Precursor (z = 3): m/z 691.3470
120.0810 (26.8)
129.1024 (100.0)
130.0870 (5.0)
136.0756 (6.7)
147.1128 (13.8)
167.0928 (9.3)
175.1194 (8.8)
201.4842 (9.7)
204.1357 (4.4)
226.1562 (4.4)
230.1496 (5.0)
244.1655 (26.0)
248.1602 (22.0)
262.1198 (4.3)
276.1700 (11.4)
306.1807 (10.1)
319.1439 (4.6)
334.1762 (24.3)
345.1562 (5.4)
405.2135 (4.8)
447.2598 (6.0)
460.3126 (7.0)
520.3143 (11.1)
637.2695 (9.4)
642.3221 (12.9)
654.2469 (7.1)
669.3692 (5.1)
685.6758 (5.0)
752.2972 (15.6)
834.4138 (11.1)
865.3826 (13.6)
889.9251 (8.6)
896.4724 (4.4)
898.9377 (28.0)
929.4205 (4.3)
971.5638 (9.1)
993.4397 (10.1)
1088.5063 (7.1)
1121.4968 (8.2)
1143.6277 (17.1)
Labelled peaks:
  147.1128 y1 +K
  248.1602 y2 +T
  460.3126 y4 +LV
  1143.6277 y10
  834.4138 y14^2
  898.9377 y15^2 +E
  642.3221 y16^3 +K
  276.1700 b2 +FK
  405.2135 b3 +E
  929.4205 b7
  129.1024 y1-18
  130.0870 y1-17
  230.1496 y2-18
  889.9251 y15-18^2
  685.6758 precursor-17^3
  120.0810 immonium F
First choice: FKENSEH[Carbamidomethyl]PEKVDDLVTK
Reliability: less likely, 35%
Other contenders: FKENSE[Carbamidomethyl]HPEKVDDLVTK [less likely, 5%]; anything else [about even, 60%]
The doubt is over which residue is modified.

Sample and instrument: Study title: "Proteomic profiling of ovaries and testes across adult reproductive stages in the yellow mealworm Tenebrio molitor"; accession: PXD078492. Sample from Tenebrio molitor. The study profiles the proteomes of adult yellow mealworm gonads to follow reproductive ageing. Ovaries and testes were taken from one eclosion cohort at 1, 20 and 50 days after eclosion: newly emerged adults, peak oviposition and post-peak. Recorded for this sample: material: ovary; time: 1 days post-eclosion. Proteolytic enzyme: trypsin. MS/MS on Q Exactive HF, fragmentation by HCD.